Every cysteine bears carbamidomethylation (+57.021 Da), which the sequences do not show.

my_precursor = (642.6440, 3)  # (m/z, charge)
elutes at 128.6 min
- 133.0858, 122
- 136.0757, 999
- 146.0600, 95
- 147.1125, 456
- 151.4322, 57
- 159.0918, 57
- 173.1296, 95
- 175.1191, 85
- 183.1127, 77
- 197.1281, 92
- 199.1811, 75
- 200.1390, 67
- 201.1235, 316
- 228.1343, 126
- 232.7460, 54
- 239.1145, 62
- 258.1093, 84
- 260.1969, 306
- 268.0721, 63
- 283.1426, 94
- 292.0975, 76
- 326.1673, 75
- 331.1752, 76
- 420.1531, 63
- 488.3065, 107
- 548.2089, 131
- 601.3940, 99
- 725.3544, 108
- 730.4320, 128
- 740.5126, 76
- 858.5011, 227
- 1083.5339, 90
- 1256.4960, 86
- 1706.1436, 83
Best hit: M[Dioxidation]QQQLDEYQELLDIK
Confidence: highly likely
Calculated monoisotopic mass: 1924.9088 Da | Error: +0.7 ppm | Matched intensity: 56% | Bonds covered: 9 of 14 | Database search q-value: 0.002 | Observed mass: 1924.910 Da | Order not fixed by the main ion series: M1-Q2, L5-Y8, L12-D13
Labelled peaks: 136.0757 Imm-Y; 147.1125 y1+; 258.1093 internal QE; 260.1969 y2+; 292.0975 b2+; 420.1531 b3+; 488.3065 y4+; 548.2089 b4+; 601.3940 y5+; 730.4320 y6+; 858.5011 y7+

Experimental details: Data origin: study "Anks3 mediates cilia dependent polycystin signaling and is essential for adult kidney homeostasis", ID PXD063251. The sample comes from Mus musculus. Sample details: strain: Pkd1 flox/flox; Pax8rtTA; TetOCre; material: primary kidney cell culture; extract: anti-Anks3 immunoprecipitate, 75 kDa gel band. Digest: trypsin. Source instrument: Q Exactive Plus.